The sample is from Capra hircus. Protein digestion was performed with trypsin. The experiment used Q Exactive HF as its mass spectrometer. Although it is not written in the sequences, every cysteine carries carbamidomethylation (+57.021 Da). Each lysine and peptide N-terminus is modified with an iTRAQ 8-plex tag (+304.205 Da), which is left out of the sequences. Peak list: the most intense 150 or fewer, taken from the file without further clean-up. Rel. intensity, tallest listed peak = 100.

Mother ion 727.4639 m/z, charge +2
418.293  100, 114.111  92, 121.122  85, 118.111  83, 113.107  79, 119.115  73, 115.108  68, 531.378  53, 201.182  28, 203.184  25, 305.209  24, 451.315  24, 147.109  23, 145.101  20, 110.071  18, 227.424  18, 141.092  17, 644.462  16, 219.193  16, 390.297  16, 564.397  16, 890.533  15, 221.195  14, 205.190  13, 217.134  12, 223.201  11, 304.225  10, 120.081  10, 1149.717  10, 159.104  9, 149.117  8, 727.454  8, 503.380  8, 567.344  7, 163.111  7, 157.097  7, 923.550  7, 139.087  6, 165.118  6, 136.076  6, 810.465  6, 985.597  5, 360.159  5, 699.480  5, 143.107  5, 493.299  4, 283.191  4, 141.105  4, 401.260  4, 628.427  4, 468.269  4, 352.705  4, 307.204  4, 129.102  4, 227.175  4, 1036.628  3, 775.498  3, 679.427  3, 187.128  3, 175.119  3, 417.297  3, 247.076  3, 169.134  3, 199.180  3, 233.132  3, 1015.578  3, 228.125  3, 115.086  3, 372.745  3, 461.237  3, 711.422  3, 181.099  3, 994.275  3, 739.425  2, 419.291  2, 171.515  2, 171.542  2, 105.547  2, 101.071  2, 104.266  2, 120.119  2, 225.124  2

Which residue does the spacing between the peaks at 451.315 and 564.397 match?
For a gap of 113.082, the match is leucine or isoleucine (L/I), with residue mass 113.084.

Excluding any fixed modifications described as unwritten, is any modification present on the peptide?
None to report.

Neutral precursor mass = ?
(m/z − 1.00728) × 2 = 1452.913 Da.

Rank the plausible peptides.
LILMDLK [confident]

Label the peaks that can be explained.
451.315 is y1 | 564.397 is y2 | 679.427 is y3 | 810.465 is y4 | 923.550 is y5 | 1036.628 is y6 | 418.293 is b1 | 531.378 is b2 | 644.462 is b3 | 775.498 is b4 | 890.533 is b5 | 985.597 is b6-H2O | 390.297 is a1 | 503.380 is a2 | 360.159 is LMD internal | 305.209 is whole tag | 113.107 is tag reporter | 114.111 is tag reporter | 115.108 is tag reporter | 118.111 is tag reporter | 119.115 is tag reporter | 120.119 is tag reporter | 121.122 is tag reporter

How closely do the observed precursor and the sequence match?
Error -4.6 ppm vs. calculated m/z 727.4672.

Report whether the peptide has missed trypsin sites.
Missed sites: 0.